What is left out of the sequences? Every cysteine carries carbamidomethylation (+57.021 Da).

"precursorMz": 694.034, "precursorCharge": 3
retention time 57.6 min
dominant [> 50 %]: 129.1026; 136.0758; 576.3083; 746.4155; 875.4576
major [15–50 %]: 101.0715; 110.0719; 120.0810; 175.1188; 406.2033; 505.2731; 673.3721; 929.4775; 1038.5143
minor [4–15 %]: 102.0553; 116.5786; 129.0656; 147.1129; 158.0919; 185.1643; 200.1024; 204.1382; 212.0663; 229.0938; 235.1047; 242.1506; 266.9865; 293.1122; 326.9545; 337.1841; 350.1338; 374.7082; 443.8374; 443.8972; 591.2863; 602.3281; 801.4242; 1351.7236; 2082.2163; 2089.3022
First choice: KTMQLAQQLYEGIAVGSSR (favoured) / KTMQIAQQLYEGIAVGSSR (outside chance)
I/L variants: identical fragment masses.
Precursor neutral mass: 2079.080 Da
Ions assigned, assuming the first: 101.0715 imm Q, 102.0553 imm E, 136.0758 imm Y, 158.0919 y1-NH3, 175.1188 y1, 200.1024 int. AQ, 242.1506 int. QL, 293.1122 int. YE, 337.1841 b6²⁺, 350.1338 int. YEG, 406.2033 y4, 505.2731 y5, 576.3083 y6, 602.3281 b5, 673.3721 b6, 746.4155 y8, 801.4242 b7, 875.4576 y9, 929.4775 b8, 1038.5143 y10

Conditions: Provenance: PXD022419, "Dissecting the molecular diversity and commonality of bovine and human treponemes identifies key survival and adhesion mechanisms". Sample details: material: cell pellet. Digestion of the proteins employed trypsin. Analysis was carried out on Q Exactive.